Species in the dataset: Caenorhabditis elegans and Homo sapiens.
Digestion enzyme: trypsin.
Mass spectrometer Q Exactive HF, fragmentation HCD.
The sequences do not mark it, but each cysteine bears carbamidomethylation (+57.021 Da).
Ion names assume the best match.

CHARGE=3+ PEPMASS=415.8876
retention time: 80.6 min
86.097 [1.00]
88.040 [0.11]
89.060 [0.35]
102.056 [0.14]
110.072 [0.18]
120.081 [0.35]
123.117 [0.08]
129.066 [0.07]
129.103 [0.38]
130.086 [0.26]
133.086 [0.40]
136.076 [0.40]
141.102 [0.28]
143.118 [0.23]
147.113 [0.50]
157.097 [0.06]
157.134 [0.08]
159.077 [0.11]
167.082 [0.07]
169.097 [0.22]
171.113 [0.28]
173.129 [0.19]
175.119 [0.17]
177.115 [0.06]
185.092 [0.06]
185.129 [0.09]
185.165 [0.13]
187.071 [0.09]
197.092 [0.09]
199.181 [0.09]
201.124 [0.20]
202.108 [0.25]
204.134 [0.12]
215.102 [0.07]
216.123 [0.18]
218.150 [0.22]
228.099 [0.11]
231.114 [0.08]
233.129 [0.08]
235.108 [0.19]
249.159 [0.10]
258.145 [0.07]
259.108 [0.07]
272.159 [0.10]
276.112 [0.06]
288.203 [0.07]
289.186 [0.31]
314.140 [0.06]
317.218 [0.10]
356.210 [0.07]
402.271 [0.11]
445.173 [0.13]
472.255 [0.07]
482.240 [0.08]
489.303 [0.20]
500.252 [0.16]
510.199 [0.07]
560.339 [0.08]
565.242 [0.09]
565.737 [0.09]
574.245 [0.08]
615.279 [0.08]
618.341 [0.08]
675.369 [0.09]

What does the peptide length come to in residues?
A total of 13 residues.

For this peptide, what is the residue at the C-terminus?
That is lysine (K).

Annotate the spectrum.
{"86.10": "immonium L/I", "88.04": "immonium D", "120.08": "immonium F", "129.10": "y1-H2O", "130.09": "y1-NH3", "141.10": "a2", "147.11": "y1", "169.10": "b2", "201.12": "y2-NH3", "218.15": "y2", "272.16": "y3-NH3", "289.19": "y3", "402.27": "y4", "472.26": "a5", "482.24": "b5-H2O", "489.30": "y5", "500.25": "b5", "560.34": "y6", "615.28": "int. PPSFAD", "675.37": "y7"}

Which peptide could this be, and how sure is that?
#1 APPSFADASIAAK (near certain)

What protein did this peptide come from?
F-ATPase gamma subunit (CELE_Y69A2AR.18, Q95XJ0, Caenorhabditis elegans), residues 161 to 173.

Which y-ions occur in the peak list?
y1, y2, y3, y4, y5, y6 and y7.

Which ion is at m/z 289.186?
At m/z 289.186 the ion is y3, which denotes the last 3 residues (AAK), charge 1+.